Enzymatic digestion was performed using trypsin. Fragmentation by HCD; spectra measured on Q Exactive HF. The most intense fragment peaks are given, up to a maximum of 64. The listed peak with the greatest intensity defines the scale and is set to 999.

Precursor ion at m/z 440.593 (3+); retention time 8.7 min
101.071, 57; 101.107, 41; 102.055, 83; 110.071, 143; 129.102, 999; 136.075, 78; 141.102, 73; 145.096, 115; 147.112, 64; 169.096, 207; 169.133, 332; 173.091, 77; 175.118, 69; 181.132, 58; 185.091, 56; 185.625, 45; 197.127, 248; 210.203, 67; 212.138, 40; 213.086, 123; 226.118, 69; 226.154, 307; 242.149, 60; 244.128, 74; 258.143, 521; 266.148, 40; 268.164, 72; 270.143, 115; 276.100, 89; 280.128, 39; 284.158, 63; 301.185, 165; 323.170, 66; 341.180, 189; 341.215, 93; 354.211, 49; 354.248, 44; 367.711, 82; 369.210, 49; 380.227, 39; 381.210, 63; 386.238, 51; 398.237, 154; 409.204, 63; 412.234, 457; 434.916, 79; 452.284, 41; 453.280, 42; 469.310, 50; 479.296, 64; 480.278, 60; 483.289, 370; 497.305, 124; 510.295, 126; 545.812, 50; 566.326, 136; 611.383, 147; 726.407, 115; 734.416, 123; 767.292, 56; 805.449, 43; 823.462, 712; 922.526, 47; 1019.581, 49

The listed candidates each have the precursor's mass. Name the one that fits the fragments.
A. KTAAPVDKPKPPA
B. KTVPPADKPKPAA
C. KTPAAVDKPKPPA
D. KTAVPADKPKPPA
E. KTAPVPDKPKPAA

E (KTAPVPDKPKPAA). Per candidate, the matched b and y ions number 5 for A, 7 for B, 4 for C, 8 for D and 15 for E.

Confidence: 99%
Fragment annotation: y8 (823.462), y3 (258.143), y8 2+ (412.234), y5 (483.289), PV-CO internal (169.133), KP internal (226.154), PV internal (197.127), AP internal (169.096), PDK internal (341.180), b3 (301.185), b4 (398.237), y6 (611.383), PDKPK internal (566.326), y10 2+ (510.295), b5 (497.305), PD internal (213.086), TAP internal (270.143), y7 (726.407), TA-CO internal (145.096), precursor-NH3 3+ (434.916), TA internal (173.091), DK internal (244.128), AP-CO internal (141.102), APV internal (268.164), b5-H2O (479.296), b4-NH3 (381.210), PVPD internal (409.204), b3-NH3 (284.158), y5 2+ (242.149), b5-NH3 (480.278), PD-CO internal (185.091), y4 (386.238), y11 2+ (545.812), a5 (469.310), y4-NH3 (369.210), y10 (1019.581), y9 (922.526), KPK internal (354.248), y8-H2O (805.449), a1 (101.107), b2-H2O (212.138), b4-H2O (380.227)